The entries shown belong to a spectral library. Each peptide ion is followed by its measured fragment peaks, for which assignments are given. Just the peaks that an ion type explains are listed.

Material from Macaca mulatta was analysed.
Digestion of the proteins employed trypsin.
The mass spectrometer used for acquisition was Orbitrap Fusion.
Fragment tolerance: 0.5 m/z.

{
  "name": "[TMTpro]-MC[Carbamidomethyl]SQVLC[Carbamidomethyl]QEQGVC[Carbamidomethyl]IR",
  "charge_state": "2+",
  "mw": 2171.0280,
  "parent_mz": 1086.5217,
  "peakList": [[436.23, 213, "b1"], [448.23, 177, "y3"], [604.28, 344, "y5"], [732.33, 588, "y6"], [811.33, 596, "b4"], [861.44, 274, "y7"], [882.37, 165, "a5"], [910.39, 987, "b5"], [911.35, 226, "b5+i"], [989.43, 397, "y8"], [1023.48, 818, "b6"], [1149.53, 871, "y9"], [1150.45, 270, "y9+i"], [1183.52, 236, "b7"], [1262.58, 1000, "y10"], [1263.56, 382, "y10+i"], [1311.53, 226, "b8"], [1361.64, 451, "y11"], [1440.61, 545, "b9"], [1441.61, 261, "b9+i"], [1489.69, 203, "y12"], [1568.68, 343, "b10"], [1576.72, 258, "y13"], [1577.60, 190, "y13+i"], [1724.78, 429, "b12"], [1725.73, 160, "b12+i"], [1736.74, 769, "y14"], [1737.72, 329, "y14+i"], [1997.90, 177, "b14"]]
}
Est. probability: 99%

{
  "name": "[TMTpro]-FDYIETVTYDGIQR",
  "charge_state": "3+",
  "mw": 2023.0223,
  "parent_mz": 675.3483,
  "peakList": [[473.23, 165, "y4"], [577.77, 1000, "b7-H2O²⁺"], [586.77, 289, "b7²⁺"], [588.27, 298, "y5"], [589.28, 88, "y5+i"], [628.28, 120, "b8-H2O²⁺"], [637.35, 508, "b8²⁺"], [709.83, 326, "b9-H2O²⁺"], [730.45, 137, "b3"], [751.32, 343, "y6"], [752.36, 167, "y6+i"], [804.88, 78, "b11²⁺"], [843.39, 93, "b4"], [852.39, 884, "y7"], [853.36, 438, "y7+i"], [861.88, 161, "b12²⁺"], [972.47, 94, "b5"]]
}
Est. probability: 99%

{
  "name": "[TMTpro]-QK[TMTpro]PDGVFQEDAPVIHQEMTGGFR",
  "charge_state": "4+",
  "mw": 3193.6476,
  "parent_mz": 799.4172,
  "peakList": [[433.22, 156, "b1"], [531.74, 193, "y9²⁺"], [537.22, 91, "y5"], [539.30, 344, "b4²⁺"], [588.32, 77, "y10²⁺"], [617.29, 202, "b6²⁺"], [668.35, 96, "y6"], [686.38, 124, "y12²⁺"], [690.91, 219, "b7²⁺"], [721.84, 770, "y13²⁺"], [754.91, 79, "b8²⁺"], [757.51, 127, "b15³⁺"], [779.31, 85, "y14²⁺ or y7-H2O"], [876.96, 1000, "b10²⁺"], [912.48, 390, "b11²⁺"], [925.40, 278, "y8"], [1010.51, 170, "b13²⁺"], [1059.97, 190, "y19²⁺"], [1062.47, 277, "y9"], [1063.44, 89, "y9+i"], [1067.56, 120, "b14²⁺"], [1175.55, 111, "y10"], [1371.60, 108, "y12"]]
}
Est. probability: 99%

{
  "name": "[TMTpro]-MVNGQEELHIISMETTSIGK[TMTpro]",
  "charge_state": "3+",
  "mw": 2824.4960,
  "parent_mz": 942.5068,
  "peakList": [[451.27, 155, "y1"], [508.33, 1000, "y2"], [621.38, 356, "y3"], [671.79, 182, "b9²⁺"], [708.40, 407, "y4"], [728.83, 272, "b10²⁺"], [785.40, 437, "b11²⁺"], [809.46, 234, "y5"], [885.40, 164, "b13-NH3²⁺ or b13-H2O²⁺"], [910.52, 292, "y6"], [958.95, 234, "b14²⁺"], [1039.48, 178, "y7"], [1050.96, 143, "b16-NH3²⁺ or b16-H2O²⁺"], [1059.95, 172, "b16²⁺"], [1103.51, 182, "b17²⁺"], [1150.54, 499, "b18-H2O²⁺"], [1160.04, 241, "b18²⁺"], [1188.02, 145, "b19²⁺"], [1257.61, 302, "y9"], [1258.58, 143, "y9+i"], [1370.66, 193, "y10"]]
}
Est. probability: 99%